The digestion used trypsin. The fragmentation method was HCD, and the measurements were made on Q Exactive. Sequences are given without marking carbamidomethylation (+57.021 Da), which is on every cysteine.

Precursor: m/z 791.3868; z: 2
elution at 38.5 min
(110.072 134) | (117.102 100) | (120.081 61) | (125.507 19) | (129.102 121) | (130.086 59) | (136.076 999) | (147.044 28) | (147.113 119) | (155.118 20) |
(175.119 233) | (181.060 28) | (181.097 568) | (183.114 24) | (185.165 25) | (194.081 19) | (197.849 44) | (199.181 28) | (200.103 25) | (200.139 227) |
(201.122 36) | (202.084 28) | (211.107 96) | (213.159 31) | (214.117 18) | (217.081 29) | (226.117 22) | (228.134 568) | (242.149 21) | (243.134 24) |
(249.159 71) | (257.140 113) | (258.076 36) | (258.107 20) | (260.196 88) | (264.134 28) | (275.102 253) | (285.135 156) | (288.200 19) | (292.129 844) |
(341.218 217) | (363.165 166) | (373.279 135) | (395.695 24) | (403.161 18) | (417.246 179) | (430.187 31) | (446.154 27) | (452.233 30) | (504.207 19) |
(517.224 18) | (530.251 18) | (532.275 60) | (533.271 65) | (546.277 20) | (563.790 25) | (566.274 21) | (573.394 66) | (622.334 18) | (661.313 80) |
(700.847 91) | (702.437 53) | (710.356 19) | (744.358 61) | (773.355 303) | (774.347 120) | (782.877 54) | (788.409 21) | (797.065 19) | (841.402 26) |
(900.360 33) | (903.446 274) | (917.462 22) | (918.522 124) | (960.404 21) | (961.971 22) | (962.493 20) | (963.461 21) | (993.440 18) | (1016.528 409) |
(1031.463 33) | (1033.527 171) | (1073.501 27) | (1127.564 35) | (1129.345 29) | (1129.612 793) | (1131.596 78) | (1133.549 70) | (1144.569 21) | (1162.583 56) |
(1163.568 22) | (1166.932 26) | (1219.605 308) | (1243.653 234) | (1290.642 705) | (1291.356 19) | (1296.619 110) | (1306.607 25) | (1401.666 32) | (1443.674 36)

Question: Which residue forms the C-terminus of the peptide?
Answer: K (lysine).

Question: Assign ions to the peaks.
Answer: 147.113 = y1 +K, 260.196 = y2 +L, 373.279 = y3 +L, 573.394 = y5 +SI, 702.437 = y6 +E, 918.522 = y8 +SE, 1162.583 = y10 +ED, 1219.605 = y11 +G, 1290.642 = y12 +A, 292.129 = b2 +YQ, 363.165 = b3 +A, 129.102 = y1-H2O, 130.086 = y1-NH3, 1144.569 = y10-H2O, 1401.666 = y13-NH3, 700.847 = y13-H2O(2+), 275.102 = b2-NH3, 403.161 = b4-NH3, 264.134 = a2, 782.877 = p-NH3(2+), 183.114 = int(SI-H2O), 200.103 = int(QA), 201.122 = int(SI), 217.081 = int(SE), 258.107 = int(AGE), 136.076 = imm. Y

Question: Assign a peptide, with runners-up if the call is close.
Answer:
#1 YQAGEDSEESILLK (0.99)

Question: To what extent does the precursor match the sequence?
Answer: m/z calculated: 791.3858. Resulting error: +1.3 ppm.

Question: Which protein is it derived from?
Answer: EF-hand domain-containing protein (PSYICH_LOCUS5232, A0A9P0CU40), residues 161 to 174.

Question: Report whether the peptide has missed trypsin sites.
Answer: It has none.

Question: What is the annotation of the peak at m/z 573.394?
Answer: Peak m/z 573.394 -> y5: the last 5 residues (SILLK), charge 1+.